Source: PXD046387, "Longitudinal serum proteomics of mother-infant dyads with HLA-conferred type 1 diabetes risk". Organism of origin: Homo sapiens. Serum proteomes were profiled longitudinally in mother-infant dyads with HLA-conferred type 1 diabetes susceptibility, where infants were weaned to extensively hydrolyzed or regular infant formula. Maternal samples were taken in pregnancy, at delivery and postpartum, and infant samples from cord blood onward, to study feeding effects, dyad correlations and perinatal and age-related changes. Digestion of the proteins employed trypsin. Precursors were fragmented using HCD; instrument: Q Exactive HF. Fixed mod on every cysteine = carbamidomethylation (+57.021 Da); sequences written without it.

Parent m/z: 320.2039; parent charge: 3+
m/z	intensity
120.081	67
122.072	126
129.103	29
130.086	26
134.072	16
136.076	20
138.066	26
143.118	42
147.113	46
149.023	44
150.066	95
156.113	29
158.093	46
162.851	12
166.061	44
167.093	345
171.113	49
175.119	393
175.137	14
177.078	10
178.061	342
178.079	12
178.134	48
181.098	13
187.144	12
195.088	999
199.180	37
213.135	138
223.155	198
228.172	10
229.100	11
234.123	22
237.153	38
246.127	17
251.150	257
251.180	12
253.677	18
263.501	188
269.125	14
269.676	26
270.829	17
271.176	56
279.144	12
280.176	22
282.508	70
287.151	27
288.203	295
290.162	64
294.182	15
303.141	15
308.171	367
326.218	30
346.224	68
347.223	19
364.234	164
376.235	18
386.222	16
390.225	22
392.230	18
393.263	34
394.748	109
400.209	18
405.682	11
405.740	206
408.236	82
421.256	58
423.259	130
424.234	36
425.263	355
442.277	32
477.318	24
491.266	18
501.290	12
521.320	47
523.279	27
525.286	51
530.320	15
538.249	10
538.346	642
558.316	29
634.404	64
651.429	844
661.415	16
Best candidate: LGHLLHIR (very strong, 99%)
Mods: none
Chemical formula: C44H75N15O9
Theoretical neutral mass: 957.5872 Da
Share of listed intensity explained: 76%
From protein: Phosphatidylinositol-glycan-specific phospholipase D (GPLD1, P80108)
Precursor neutral mass: 957.590 Da
Peak annotations: a2 = 143.12; y1-NH3 = 158.09; int(GH-CO) = 167.09; b2 = 171.11; y1 = 175.12; int(GH) = 195.09; y3++ = 213.14; int(HL-CO) = 223.16; int(HL) = 251.15; y6+++ = 263.50; y4++ = 269.68; y2-NH3 = 271.18; a3 = 280.18; y7+++ = 282.51; y2 = 288.20; b3-H2O = 290.16; b3 = 308.17; y5++ = 326.22; int(HLL) = 364.23; a4 = 393.26; y6++ = 394.75; y3-NH3 = 408.24; b4 = 421.26; y7++ = 423.26; y3 = 425.26; int(LLHI) = 477.32; int(HLLH) = 501.29; y4-NH3 = 521.32; y4 = 538.35; y5-NH3 = 634.40; y5 = 651.43